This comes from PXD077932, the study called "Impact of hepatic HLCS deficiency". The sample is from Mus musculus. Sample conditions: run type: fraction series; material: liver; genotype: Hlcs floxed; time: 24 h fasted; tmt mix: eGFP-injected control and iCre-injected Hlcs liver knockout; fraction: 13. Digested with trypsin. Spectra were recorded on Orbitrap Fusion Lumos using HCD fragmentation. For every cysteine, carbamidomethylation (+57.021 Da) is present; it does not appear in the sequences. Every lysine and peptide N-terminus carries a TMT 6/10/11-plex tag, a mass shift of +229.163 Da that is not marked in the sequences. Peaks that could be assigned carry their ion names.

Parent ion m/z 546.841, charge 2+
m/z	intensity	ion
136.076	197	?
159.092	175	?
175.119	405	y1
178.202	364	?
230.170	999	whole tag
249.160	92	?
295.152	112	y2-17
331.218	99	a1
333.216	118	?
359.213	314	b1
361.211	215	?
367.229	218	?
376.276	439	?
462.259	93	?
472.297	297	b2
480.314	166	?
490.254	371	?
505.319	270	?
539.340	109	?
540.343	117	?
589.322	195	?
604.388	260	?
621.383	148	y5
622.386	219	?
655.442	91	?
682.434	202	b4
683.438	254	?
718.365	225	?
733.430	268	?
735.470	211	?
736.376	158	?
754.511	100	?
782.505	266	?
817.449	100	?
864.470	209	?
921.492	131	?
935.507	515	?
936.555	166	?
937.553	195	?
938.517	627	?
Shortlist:
* ELPIVHR, 85%
* EIPIVHR, 10%
Formula: C47[13C]4H86N13[15N]O12; Calculated monoisotopic mass: 1091.6654 Da; Explained intensity: 27%; Bond coverage: 4 of 6